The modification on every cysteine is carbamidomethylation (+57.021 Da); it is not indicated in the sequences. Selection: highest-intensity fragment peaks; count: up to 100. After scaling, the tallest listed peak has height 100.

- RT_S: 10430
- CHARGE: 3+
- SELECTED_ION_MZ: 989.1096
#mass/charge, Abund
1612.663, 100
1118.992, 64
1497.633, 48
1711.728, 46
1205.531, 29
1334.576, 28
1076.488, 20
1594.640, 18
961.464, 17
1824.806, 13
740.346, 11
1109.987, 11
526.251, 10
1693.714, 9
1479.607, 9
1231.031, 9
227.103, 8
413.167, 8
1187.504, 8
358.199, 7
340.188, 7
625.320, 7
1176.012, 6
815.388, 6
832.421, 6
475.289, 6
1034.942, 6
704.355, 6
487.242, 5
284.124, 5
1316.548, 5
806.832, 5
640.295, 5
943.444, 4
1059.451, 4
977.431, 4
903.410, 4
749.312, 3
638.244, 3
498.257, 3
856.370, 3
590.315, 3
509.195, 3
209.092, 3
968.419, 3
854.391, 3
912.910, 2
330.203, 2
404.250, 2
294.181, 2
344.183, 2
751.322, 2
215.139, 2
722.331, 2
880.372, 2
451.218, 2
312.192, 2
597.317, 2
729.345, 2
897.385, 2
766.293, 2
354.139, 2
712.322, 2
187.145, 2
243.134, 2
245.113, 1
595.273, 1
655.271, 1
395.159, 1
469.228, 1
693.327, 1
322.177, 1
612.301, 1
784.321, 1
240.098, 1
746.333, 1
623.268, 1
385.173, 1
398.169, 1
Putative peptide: [+42.0106]-TTLEQNPADELVDYEEDEQNDAKEK (confidence 99%)
PTMs: acetylation on the N-terminus
Calculated monoisotopic mass: 2964.2996 Da
Precursor error: +2.5 ppm
Cleavages seen: 20 of 24
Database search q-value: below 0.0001
Source protein: RNA helicase (BN1205_037430, B9Q0C6)
Protein positions: 2-26
Protein's organism: Toxoplasma gondii
Measured neutral mass: 2964.307 Da
Order not fixed by the main ion series: T1-T2, P7-A8, K23-K25
Peak labels: 187.145: int. TL-CO; 215.139: int. TL; 227.103: b2-H2O; 243.134: int. LE; 245.113: b2; 284.124: int. PAD; 330.203: a3; 340.188: b3-H2O; 344.183: int. TLE; 358.199: b3; 398.169: int. NPAD; 404.250: y3; 413.167: int. PADE; 469.228: b4-H2O; 475.289: y4; 487.242: b4; 526.251: int. PADEL; 590.315: y5; 625.320: int. PADELV; 704.355: y6; 712.322: b6-NH3; 729.345: b6; 749.312: y12 2+; 806.832: y13 2+; 815.388: y7-NH3; 832.421: y7; 856.370: y14 2+; 912.910: y15 2+; 943.444: y8-H2O; 961.464: y8; 968.419: y16-H2O 2+; 977.431: y16 2+; 1034.942: y17 2+; 1059.451: y9-NH3; 1076.488: y9; 1109.987: y19-H2O 2+; 1118.992: y19 2+; 1176.012: y20 2+; 1187.504: y10-H2O; 1205.531: y10; 1231.031: y21-H2O 2+; 1316.548: y11-H2O; 1334.576: y11; 1479.607: y12-H2O; 1497.633: y12; 1594.640: y13-H2O; 1612.663: y13; 1693.714: y14-H2O; 1711.728: y14; 1824.806: y15

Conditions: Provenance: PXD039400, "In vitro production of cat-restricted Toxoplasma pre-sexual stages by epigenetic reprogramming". Organisms in this study: Homo sapiens and Toxoplasma gondii RH. The sample: strain: RH AP2XII-1 mAID / AP2XI-2 mAID; material: infected human foreskin fibroblast cells; genotype: AP2XII-1 and AP2XI-2 conditional double knockdown (auxin-inducible degron); treatment: indole-3-acetic acid (AP2 depletion); time: 48 h; medium: DMEM with 10% fetal bovine serum. The protein sample was treated with trypsin for digestion. Instrument of acquisition: Q Exactive HF.